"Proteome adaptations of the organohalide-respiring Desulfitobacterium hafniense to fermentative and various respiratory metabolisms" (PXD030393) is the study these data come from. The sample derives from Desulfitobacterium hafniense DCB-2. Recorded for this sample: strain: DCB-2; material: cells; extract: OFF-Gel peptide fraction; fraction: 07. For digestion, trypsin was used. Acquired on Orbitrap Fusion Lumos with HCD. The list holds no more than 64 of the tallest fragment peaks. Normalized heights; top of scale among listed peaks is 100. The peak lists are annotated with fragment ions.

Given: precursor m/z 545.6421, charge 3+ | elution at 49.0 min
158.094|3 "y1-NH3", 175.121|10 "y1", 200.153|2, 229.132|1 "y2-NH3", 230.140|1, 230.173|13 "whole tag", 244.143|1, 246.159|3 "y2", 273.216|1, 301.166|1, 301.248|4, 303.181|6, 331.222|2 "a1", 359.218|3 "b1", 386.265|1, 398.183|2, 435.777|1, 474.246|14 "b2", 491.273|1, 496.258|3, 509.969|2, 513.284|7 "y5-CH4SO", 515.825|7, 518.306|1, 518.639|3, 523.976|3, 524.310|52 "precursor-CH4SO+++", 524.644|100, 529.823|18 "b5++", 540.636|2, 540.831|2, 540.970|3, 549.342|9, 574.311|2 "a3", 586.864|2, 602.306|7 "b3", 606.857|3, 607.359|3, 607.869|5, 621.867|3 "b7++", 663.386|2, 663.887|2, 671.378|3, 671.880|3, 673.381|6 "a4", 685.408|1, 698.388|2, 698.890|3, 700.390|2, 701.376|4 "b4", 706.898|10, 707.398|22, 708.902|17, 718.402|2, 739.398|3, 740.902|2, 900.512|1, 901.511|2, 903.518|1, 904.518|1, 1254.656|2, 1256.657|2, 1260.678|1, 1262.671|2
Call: [+229.1629]-EDQVK[+229.1629]PSM[+15.9949]AR - 0.99
Modifications: a TMT 6/10/11-plex tag on the N-terminus, a TMT 6/10/11-plex tag on K5 and oxidation on M8 | Explained intensity: 37% | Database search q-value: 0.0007 | Precursor neutral mass: 1633.904 Da